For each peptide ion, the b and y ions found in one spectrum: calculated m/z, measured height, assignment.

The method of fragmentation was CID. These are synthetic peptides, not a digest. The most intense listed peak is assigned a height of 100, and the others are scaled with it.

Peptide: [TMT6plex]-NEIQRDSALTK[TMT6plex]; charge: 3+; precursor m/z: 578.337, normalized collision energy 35
* 344.2131:11 [b1]
* 376.2757:27 [y1]
* 435.7534:22 [b5^2]
* 473.2557:40 [b2]
* 477.3234:60 [y2]
* 493.2668:100 [b6^2]
* 510.3060:7 [y7^2]
* 536.7828:22 [b7^2]
* 572.3014:82 [b8^2]
* 586.3398:20 [b3]
* 590.4075:29 [y3]
* 628.8434:18 [b9^2]
* 630.8773:69 [y9^2]
* 661.4446:18 [y4]
* 679.3673:11 [b10^2]
* 695.3986:18 [y10^2]
* 714.3984:25 [b4]
* 748.4766:42 [y5]
* 863.5035:20 [y6]
* 985.5264:4 [b6]

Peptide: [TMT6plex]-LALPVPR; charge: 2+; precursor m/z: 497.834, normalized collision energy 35
* 175.1190:18 [y1]
* 272.1717:17 [y2]
* 343.2543:38 [b1]
* 371.2401:2 [y3]
* 414.2914:45 [b2]
* 468.2929:49 [y4]
* 527.3754:75 [b3]
* 581.3770:30 [y5]
* 624.4282:14 [b4]
* 652.4141:66 [y6]
* 723.4966:100 [b5]
* 820.5494:4 [b6]

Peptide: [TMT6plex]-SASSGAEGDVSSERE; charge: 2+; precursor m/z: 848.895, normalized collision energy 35
* 304.1616:5 [y2]
* 317.2022:6 [b1]
* 388.2393:7 [b2]
* 433.2041:2 [y3]
* 475.2714:7 [b3]
* 520.2361:3 [y4]
* 562.3034:6 [b4]
* 607.2682:8 [y5]
* 619.3249:6 [b5]
* 690.3620:12 [b6]
* 706.3366:100 [y6]
* 775.3682:30 [b14^2]
* 819.4046:31 [b7]
* 821.3635:4 [y7]
* 876.4260:3 [b8]
* 878.3850:23 [y8]
* 991.4530:95 [b9]
* 1007.4276:4 [y9]
* 1078.4647:3 [y10]
* 1090.5214:13 [b10]
* 1135.4862:8 [y11]
* 1177.5535:5 [b11]
* 1222.5182:9 [y12]
* 1264.5854:3 [b12]
* 1309.5503:10 [y13]
* 1380.5874:8 [y14]
* 1393.6281:8 [b13]

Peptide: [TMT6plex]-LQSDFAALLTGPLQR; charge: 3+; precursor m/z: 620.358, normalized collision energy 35
* 303.1775:1 [y2]
* 343.2543:3 [b1]
* 392.7374:3 [y7^2]
* 449.2794:3 [y8^2]
* 471.3128:1 [b2]
* 484.7980:4 [y9^2]
* 513.3143:60 [y4]
* 520.3166:6 [y10^2]
* 558.3448:6 [b3]
* 570.3358:100 [y5]
* 593.8508:18 [y11^2]
* 671.3835:39 [y6]
* 673.3718:7 [b4]
* 694.8802:3 [y13^2]
* 784.4676:12 [y7]
* 820.4402:3 [b5]
* 891.4774:4 [b6]
* 897.5516:1 [y8]
* 962.5145:16 [b7]
* 1075.5985:6 [b8]

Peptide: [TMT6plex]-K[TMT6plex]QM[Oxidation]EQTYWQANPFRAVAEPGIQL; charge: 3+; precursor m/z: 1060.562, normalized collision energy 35
* 527.3188:33 [y5]
* 587.4281:2 [b1]
* 656.3614:4 [y6]
* 692.3708:4 [b7^2]
* 785.4104:6 [b8^2]
* 849.4397:7 [b9^2]
* 862.5221:4 [b3]
* 884.9583:37 [b10^2]
* 898.9758:2 [y16^2]
* 941.9797:13 [b11^2]
* 980.5074:4 [y17^2]
* 1142.0908:4 [b14^2]
* 1177.6094:4 [b15^2]
* 1227.1437:24 [b16^2]
* 1262.6622:28 [b17^2]
* 1297.7263:7 [y12]
* 1327.1835:100 [b18^2]
* 1404.2206:13 [b20^2]
* 1411.7692:4 [y13]
* 1460.7627:41 [b21^2]

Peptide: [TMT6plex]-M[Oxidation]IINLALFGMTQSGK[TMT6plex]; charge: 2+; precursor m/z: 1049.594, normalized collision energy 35
* 376.2757:14 [y1]
* 377.2056:8 [b1]
* 433.2972:13 [y2]
* 469.2523:1 [y7^2]
* 490.2897:12 [b2]
* 520.3292:17 [y3]
* 599.3286:2 [y9^2]
* 603.3737:14 [b3]
* 634.8472:1 [y10^2]
* 648.3878:12 [y4]
* 691.3892:1 [y11^2]
* 717.4167:16 [b4]
* 748.4106:5 [y12^2]
* 749.4355:33 [y5]
* 804.9527:2 [y13^2]
* 830.5007:28 [b5]
* 880.4760:20 [y6]
* 901.5378:47 [b6]
* 937.4974:100 [y7]
* 1014.6219:47 [b7]
* 1084.5658:78 [y8]
* 1161.6903:40 [b8]
* 1197.6499:67 [y9]
* 1218.7118:10 [b9]
* 1268.6870:63 [y10]
* 1349.7523:8 [b10]
* 1381.7711:18 [y11]
* 1450.7999:5 [b11]
* 1495.8140:46 [y12]
* 1578.8585:5 [b12]
* 1608.8981:25 [y13]
* 1665.8905:4 [b13]
* 1721.9822:13 [y14]
* 1722.9120:9 [b14]

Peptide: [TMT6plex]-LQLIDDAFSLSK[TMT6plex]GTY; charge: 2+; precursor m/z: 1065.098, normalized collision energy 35
* 343.2543:11 [b1]
* 471.3128:32 [b2]
* 584.3969:35 [b3]
* 697.4082:41 [y4]
* 784.4402:32 [y5]
* 812.5079:75 [b5]
* 829.9456:2 [y13^2]
* 895.5269:42 [b12^2]
* 897.5243:14 [y6]
* 924.0376:28 [b13^2]
* 927.5349:100 [b6]
* 974.5614:43 [b14^2]
* 984.5563:34 [y7]
* 998.5720:23 [b7]
* 1131.6248:18 [y8]
* 1145.6404:22 [b8]
* 1202.6619:84 [y9]
* 1232.6724:9 [b9]
* 1317.6888:61 [y10]
* 1345.7565:7 [b10]
* 1432.7157:42 [y11]
* 1545.7998:20 [y12]
* 1658.8839:13 [y13]
* 1786.9425:7 [y14]